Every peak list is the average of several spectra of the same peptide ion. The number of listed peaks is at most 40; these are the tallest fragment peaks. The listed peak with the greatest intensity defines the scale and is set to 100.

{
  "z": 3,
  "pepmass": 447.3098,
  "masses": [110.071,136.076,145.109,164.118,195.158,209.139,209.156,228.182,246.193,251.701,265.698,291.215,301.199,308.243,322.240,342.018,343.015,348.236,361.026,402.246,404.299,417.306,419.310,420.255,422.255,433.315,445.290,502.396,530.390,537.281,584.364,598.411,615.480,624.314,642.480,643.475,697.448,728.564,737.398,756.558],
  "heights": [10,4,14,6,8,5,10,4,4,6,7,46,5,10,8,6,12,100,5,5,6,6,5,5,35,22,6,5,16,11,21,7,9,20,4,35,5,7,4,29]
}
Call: (+144.10)-K(+144.10)LLLHVGK(+144.10) - confident
Modifications: an iTRAQ 4-plex tag on the N-terminus, an iTRAQ 4-plex tag on K1 and an iTRAQ 4-plex tag on K8 | Elemental formula: C55[13C]9H114N15[15N]3O12 | Cleavages seen: 6 of 7 | Order taken from the database: H5-V6
Matched peaks: 291.215 -> y1; 348.236 -> y2; 584.364 -> y4; 697.448 -> y5; 417.306 -> b1; 209.156 -> b1^2; 530.390 -> b2; 265.698 -> b2^2; 643.475 -> b3; 322.240 -> b3^2; 756.558 -> b4; 502.396 -> a2; 615.480 -> a3; 728.564 -> a4; 110.071 -> immonium H; 145.109 -> whole tag

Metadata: The biological source of the sample is Plasmodium falciparum. Spectra were acquired by HCD fragmentation.